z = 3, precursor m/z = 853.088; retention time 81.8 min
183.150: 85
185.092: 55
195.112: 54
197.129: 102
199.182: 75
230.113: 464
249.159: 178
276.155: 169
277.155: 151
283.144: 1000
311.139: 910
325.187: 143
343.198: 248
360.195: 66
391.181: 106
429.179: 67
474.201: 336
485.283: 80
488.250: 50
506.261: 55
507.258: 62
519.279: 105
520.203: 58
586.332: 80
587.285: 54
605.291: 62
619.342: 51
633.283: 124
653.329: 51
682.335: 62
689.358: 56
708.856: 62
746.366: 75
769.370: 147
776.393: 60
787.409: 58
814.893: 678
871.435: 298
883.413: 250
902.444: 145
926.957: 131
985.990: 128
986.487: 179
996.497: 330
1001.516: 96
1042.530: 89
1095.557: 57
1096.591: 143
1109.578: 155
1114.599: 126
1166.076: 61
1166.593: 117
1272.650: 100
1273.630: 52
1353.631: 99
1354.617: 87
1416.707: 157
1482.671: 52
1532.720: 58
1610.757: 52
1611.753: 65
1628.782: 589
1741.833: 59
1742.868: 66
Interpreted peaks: 230.11 is internal-TQ, 249.16 is internal-YL-CO, 276.16 is y(2), 277.16 is internal-YL, 283.14 is a(2), 311.14 is b(2), 325.19 is internal-LTQ-H2O, 343.20 is internal-LTQ, 391.18 is y(3), 474.20 is b(3), 506.26 is internal-YLTQ, 519.28 is y(4), 520.20 is internal-PDGSY, 587.29 is b(4), 633.28 is internal-PDGSYI, 682.34 is y(5), 708.86 is y(12)++, 769.37 is y(6), 814.89 is y(14)++, 871.44 is y(15)++, 883.41 is y(7), 926.96 is y(16)-NH3++, 985.99 is y(17)++, 986.49 is y(17)++ isotope, 996.50 is y(8), 1042.53 is y(18)++, 1109.58 is y(9), 1272.65 is y(10), 1416.71 is y(12), 1610.76 is y(14)-H2O, 1611.75 is y(14)-NH3, 1628.78 is y(14)
Best hit: YFYLTQLPDGSYILNSYKDEK
Estimated confidence: confident
Not ruled out: none
Chemical formula: C120H173N25O37
Calculated monoisotopic mass: 2556.2424 Da
Matched intensity: 76%
Bond coverage: 15 of 20
Protein's organism: Mus musculus
Measured neutral mass: 2556.242 Da
Order not shown by the fragments: Y1-F2, T5-Q6, P8-D9, G10-S11, E20-K21

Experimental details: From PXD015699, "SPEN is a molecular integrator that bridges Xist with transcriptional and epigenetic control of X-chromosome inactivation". This one is from Mus musculus. Conditions of this sample: material: nuclear extract; extract: GFP-trap immunoprecipitate. Digestion of the proteins employed trypsin. Mass spectrometer: Q Exactive HF-X. Fragmentation method: HCD.